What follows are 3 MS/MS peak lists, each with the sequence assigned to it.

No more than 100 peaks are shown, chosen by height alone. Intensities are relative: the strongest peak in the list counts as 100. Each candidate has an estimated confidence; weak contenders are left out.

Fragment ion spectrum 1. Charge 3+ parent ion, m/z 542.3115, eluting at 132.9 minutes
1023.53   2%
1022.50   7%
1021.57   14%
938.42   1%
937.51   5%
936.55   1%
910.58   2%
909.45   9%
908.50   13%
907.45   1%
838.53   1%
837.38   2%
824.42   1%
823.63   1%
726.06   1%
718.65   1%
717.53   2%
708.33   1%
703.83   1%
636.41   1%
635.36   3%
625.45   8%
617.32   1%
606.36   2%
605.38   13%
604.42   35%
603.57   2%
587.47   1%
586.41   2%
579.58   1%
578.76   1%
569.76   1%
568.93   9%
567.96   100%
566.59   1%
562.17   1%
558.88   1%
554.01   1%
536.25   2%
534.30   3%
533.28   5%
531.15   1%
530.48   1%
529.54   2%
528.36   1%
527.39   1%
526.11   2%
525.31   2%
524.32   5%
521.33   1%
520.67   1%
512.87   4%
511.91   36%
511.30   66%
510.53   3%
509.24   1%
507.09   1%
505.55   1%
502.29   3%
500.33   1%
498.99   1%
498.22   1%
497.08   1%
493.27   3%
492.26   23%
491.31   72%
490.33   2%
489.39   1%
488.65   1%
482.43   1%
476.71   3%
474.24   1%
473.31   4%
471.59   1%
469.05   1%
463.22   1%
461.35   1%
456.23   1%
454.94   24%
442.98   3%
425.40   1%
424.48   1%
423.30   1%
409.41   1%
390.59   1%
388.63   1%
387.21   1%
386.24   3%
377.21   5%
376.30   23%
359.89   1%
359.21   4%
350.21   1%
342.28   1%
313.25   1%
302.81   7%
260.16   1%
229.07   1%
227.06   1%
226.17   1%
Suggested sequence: [TMT6plex]-EYLSDALLDK[TMT6plex], probability 99%
Mods: a TMT 6/10/11-plex tag on the N-terminus and a TMT 6/10/11-plex tag on K10
Monoisotopic mass: 1623.9125 Da
Precursor error: +0.1 ppm
Explained intensity: 73%
Bond coverage: 7 of 9
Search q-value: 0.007
Protein: Kinase D-interacting substrate of 220 kDa (KIDINS220, Q9ULH0)
Precursor neutral mass: 1623.913 Da
Residues whose order the peaks leave open: Y2-L3, S4-D5
Labelled peaks: 302.81: y_3²⁺, 359.21: b_1, 376.30: y_1, 377.21: y_1 13C, 454.94: b_6²⁺, 473.31: y_2-H2O, 474.24: y_2-H2O 13C, 491.31: y_2, 492.26: y_2 13C, 502.29: b_7-H2O²⁺, 511.30: b_7²⁺, 567.96: b_8²⁺, 604.42: y_3, 605.38: y_3 13C, 635.36: b_3, 636.41: b_3 13C, 837.38: b_5, 838.53: b_5 13C, 908.50: b_6, 909.45: b_6 13C, 1021.57: b_7, 1022.50: b_7 13C

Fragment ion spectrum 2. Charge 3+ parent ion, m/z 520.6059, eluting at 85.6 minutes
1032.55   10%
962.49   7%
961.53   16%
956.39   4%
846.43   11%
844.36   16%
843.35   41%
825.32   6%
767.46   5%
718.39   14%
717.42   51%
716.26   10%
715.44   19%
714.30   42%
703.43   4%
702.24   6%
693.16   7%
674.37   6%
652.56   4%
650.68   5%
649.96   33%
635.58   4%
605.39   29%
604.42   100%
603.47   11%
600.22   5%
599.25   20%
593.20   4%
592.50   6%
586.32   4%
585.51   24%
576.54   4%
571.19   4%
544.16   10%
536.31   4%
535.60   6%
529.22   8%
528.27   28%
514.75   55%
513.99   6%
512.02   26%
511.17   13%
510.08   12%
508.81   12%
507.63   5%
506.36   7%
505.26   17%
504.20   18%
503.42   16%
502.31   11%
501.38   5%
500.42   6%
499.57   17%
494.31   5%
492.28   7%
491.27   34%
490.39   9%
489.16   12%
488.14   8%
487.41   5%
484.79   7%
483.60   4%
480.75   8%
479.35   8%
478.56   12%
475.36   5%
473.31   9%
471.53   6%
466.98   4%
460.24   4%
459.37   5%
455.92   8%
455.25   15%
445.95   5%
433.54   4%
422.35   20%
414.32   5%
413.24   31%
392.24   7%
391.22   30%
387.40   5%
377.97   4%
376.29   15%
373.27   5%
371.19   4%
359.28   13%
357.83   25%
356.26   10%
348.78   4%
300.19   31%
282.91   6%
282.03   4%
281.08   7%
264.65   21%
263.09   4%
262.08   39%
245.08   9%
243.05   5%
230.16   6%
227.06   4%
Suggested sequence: [TMT6plex]-GGFLIEDAHESR, probability 99%
Mods: a TMT 6/10/11-plex tag on the N-terminus
Monoisotopic mass: 1558.7943 Da
Precursor error: +1.0 ppm
Explained intensity: 59%
Bond coverage: 8 of 11
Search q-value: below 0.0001
Protein: Kin of IRRE-like protein 1 (KIRREL1, Q96J84)
Precursor neutral mass: 1558.796 Da
Residues whose order the peaks leave open: G1-F3, S11-R12
Labelled peaks: 245.08: y_2-NH3, 262.08: y_2, 264.65: y_4²⁺, 300.19: y_5²⁺, 357.83: y_6²⁺, 391.22: y_3, 392.24: y_3 13C, 422.35: y_7²⁺, 491.27: b_3, 492.28: b_3 13C, 511.17: y_4-NH3, 514.75: precursor-H2O³⁺, 528.27: y_4, 529.22: y_4 13C, 585.51: b_9²⁺, 599.25: y_5, 600.22: y_5 13C, 604.42: b_4, 605.39: b_4 13C, 649.96: b_10²⁺, 714.30: y_6, 715.44: y_6 13C, 717.42: b_5, 718.39: b_5 13C, 843.35: y_7, 844.36: y_7 13C, 846.43: b_6, 956.39: y_8, 961.53: b_7, 962.49: b_7 13C, 1032.55: b_8

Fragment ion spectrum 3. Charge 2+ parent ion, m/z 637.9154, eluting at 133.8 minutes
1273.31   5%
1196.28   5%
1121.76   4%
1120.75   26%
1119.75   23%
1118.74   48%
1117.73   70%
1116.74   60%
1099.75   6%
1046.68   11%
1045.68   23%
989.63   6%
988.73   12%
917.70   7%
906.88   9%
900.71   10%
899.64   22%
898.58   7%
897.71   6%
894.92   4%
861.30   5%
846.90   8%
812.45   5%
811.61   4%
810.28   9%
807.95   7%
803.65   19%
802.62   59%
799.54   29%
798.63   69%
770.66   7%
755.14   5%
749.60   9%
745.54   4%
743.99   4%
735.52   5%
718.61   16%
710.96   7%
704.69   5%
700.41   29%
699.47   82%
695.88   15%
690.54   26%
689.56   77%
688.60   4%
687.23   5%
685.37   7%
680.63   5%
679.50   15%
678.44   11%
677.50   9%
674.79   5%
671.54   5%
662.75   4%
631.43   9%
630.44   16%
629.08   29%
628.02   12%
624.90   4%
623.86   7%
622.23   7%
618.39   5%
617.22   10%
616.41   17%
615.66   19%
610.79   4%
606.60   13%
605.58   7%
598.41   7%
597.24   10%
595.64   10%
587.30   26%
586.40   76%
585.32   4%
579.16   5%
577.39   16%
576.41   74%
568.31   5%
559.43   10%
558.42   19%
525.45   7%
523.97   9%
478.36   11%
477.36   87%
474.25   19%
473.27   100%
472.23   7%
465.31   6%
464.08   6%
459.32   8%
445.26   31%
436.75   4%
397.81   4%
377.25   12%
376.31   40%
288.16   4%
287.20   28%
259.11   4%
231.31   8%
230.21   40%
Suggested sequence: [TMT6plex]-GWILVTK[TMT6plex], probability 99%
Mods: a TMT 6/10/11-plex tag on the N-terminus and a TMT 6/10/11-plex tag on K7
Monoisotopic mass: 1273.8164 Da
Precursor error: -0.1 ppm
Explained intensity: 57%
Bond coverage: 6 of 6
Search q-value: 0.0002
Protein: Sorting nexin-17 (SNX17, Q15036)
Precursor neutral mass: 1273.816 Da
Residues whose order the peaks leave open: none
Labelled peaks: 287.20: b_1, 376.31: y_1, 377.25: y_1 13C, 445.26: a_2, 459.32: y_2-H2O, 473.27: b_2, 474.25: b_2 13C, 477.36: y_2, 478.36: y_2 13C, 558.42: a_3 or y_3-H2O, 568.31: b_3-H2O, 576.41: y_3, 577.39: y_3 13C, 586.40: b_3, 587.30: b_3 13C, 629.08: precursor-H2O²⁺, 689.56: y_4, 690.54: y_4 13C, 699.47: b_4, 700.41: b_4 13C, 798.63: b_5, 799.54: b_5 13C, 802.62: y_5, 803.65: y_5 13C, 899.64: b_6, 900.71: b_6 13C, 988.73: y_6, 989.63: y_6 13C

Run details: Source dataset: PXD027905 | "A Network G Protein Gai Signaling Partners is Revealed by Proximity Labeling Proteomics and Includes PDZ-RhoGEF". The sample was obtained from Homo sapiens. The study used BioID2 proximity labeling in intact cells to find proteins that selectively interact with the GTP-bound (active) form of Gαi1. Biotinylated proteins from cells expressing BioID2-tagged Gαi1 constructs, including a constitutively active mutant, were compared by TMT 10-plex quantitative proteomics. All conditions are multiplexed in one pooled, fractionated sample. Protease: trypsin. Fragment spectra were generated by CID and measured on Orbitrap Fusion. Fragment masses are of low resolution, good to about 0.5 m/z.